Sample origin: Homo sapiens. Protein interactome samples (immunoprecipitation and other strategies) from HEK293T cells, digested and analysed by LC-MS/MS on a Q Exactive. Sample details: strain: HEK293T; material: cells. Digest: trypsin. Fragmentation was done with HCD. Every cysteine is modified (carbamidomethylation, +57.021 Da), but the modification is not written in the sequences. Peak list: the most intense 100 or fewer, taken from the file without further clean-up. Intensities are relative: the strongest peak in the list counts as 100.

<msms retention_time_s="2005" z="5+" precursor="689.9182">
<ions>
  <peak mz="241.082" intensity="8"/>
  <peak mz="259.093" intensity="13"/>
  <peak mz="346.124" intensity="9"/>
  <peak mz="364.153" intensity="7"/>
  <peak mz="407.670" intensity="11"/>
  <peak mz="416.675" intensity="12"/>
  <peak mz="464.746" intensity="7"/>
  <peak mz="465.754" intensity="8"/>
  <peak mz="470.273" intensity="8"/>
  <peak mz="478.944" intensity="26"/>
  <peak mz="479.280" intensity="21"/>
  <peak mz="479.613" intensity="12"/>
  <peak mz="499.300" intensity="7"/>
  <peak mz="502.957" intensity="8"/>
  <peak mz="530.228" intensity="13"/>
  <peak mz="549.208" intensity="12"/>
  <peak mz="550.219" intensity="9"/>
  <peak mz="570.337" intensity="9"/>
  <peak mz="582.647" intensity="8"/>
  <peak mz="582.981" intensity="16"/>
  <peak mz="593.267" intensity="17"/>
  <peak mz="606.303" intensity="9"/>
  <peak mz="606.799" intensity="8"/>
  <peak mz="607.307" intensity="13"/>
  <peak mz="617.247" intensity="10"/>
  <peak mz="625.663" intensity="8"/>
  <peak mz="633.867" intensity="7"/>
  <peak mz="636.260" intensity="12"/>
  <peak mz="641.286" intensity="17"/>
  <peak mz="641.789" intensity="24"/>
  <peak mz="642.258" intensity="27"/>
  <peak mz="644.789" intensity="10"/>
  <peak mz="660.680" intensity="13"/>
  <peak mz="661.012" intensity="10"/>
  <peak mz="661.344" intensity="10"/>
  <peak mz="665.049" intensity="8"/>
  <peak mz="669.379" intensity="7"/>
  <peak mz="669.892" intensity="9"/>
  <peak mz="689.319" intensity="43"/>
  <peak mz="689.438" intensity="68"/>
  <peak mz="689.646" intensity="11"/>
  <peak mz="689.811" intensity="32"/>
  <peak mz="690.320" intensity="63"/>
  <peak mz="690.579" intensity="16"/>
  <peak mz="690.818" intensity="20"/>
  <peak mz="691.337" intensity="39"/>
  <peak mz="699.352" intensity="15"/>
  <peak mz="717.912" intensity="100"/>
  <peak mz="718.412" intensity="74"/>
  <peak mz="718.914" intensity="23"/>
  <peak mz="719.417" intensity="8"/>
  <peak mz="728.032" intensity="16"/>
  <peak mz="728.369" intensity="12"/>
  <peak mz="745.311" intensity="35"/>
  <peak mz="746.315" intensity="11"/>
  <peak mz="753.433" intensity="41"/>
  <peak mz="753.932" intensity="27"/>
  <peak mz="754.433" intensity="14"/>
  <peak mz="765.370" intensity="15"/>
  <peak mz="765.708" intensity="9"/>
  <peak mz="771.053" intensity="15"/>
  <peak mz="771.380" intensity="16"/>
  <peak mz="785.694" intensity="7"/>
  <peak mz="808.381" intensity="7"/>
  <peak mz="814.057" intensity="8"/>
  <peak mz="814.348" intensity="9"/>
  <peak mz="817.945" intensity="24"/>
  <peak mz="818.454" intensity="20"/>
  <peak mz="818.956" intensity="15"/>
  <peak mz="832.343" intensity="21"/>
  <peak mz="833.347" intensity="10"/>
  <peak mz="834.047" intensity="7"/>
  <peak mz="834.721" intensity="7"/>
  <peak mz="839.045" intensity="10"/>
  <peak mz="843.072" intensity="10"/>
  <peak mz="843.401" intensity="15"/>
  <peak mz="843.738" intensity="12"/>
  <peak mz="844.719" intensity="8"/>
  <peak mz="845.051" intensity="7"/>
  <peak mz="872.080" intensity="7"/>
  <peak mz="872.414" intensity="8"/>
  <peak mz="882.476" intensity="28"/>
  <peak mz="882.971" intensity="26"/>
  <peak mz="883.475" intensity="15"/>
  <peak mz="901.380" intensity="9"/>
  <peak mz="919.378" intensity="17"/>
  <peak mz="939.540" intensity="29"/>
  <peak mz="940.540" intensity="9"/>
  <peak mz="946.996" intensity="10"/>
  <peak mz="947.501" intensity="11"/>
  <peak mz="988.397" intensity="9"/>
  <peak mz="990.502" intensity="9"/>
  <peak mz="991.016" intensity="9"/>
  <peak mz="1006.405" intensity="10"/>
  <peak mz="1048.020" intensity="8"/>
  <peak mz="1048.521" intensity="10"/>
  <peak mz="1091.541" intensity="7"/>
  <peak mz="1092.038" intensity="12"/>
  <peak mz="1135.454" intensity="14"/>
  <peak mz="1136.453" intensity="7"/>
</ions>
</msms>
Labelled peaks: 499.30 y4, 570.34 y5 +A, 939.54 y9, 470.27 y9²⁺, 633.87 y12²⁺ +QAK, 669.38 y13²⁺ +A, 717.91 y14²⁺ +P, 478.94 y14³⁺, 753.43 y15²⁺ +A, 817.95 y16²⁺ +E, 882.48 y17²⁺ +E, 947.00 y18²⁺ +E, 990.50 y19²⁺ +S, 660.68 y19³⁺, 1048.02 y20²⁺ +D, 1091.54 y21²⁺ +S, 728.03 y21³⁺, 771.05 y22³⁺ +E, 814.06 y23³⁺ +E, 843.07 y24³⁺ +S, 872.08 y25³⁺ +S, 530.23 b4, 617.25 b5 +S, 745.31 b6 +Q, 832.34 b7 +S, 416.68 b7²⁺, 919.38 b8 +S, 1006.41 b9 +S, 1135.45 b10 +E, 364.15 b6-H2O²⁺, 407.67 b7-H2O²⁺, 988.40 b9-H2O, 241.08 int(EE-H2O), 259.09 int(EE), 346.12 int(SEE), 479.28 y14³⁺ M+1, 479.61 y14³⁺ M+2, 661.01 y19³⁺ M+1, 661.34 y19³⁺ M+2, 718.41 y14²⁺ M+1, 718.91 y14²⁺ M+2, 719.42 y14²⁺ M+3, 728.37 y21³⁺ M+1, 746.32 b6 M+1, 753.93 y15²⁺ M+1, 754.43 y15²⁺ M+2, 818.45 y16²⁺ M+1, 818.96 y16²⁺ M+2, 833.35 b7 M+1, 843.40 y24³⁺ M+1, 843.74 y24³⁺ M+2, 872.41 y25³⁺ M+1, 882.97 y17²⁺ M+1, 883.48 y17²⁺ M+2, 940.54 y9 M+1, 947.50 y18²⁺ M+1, 1048.52 y20²⁺ M+1, 1092.04 y21²⁺ M+1, 1136.45 b10 M+1
Matches: {"REEDSQSSSEESDSEEEAPAQAKPSGKAPQVR": "99%"}
Modifications: none
Elemental formula: C137H221N43O61
Mass error: +1.0 ppm
Intensity explained: 60%
Cleavages seen: 20 of 31
Measured neutral mass: 3444.555 Da